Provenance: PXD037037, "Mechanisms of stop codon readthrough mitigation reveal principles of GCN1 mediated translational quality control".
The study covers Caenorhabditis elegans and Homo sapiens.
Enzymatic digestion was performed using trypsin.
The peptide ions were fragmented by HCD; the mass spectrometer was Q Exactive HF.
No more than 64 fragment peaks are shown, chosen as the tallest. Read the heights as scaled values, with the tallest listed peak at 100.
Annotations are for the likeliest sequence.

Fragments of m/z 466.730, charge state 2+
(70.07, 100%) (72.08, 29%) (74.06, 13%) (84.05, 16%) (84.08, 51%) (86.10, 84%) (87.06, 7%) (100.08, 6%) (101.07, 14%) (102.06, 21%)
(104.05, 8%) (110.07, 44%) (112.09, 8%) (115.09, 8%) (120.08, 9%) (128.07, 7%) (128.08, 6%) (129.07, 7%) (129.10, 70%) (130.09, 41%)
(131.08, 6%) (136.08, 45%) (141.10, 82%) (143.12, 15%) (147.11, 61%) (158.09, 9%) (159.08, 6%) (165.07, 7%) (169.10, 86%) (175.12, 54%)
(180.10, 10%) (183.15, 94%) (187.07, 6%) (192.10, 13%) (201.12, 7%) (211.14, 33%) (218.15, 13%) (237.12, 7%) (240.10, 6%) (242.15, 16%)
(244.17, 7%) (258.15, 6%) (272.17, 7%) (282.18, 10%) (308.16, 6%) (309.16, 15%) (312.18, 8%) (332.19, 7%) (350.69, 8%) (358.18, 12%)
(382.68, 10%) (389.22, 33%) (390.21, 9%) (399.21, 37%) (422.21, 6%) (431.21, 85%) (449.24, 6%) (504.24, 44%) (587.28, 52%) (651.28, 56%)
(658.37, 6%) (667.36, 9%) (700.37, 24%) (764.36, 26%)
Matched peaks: 147.11 is y1 +K, 218.15 is y2 +A, 332.19 is y3 +N, 389.22 is y4 +G, 504.24 is y5 +N[Deamidated], 651.28 is y6 +M[Oxidation], 764.36 is y7 +I, 382.68 is y7^2, 431.21 is y8^2 +P, 169.10 is b2 +AP, 282.18 is b3 +I, 129.10 is y1-H2O, 130.09 is y1-NH3, 201.12 is y2-NH3, 587.28 is y6-CH4SO, 700.37 is y7-CH4SO, 350.69 is y7-CH4SO^2, 399.21 is y8-CH4SO^2, 141.10 is a2, 183.15 is internal PI-CO, 211.14 is internal PI, 358.18 is internal PIM[Oxidation], 70.07 is P immonium, 84.08 is K-NH3 immonium, 86.10 is L/I immonium, 87.06 is N immonium, 104.05 is M immonium
Proposed sequence: APIM[Oxidation]N[Deamidated]GNAK, confident, 99%
Chemical formula: C38H65N11O14S | Theoretical neutral mass: 931.4433 Da | Bonds covered: 8 of 8 | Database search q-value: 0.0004 | Taxon: Caenorhabditis elegans | Precursor neutral mass: 931.445 Da | Residues the ladder does not order: none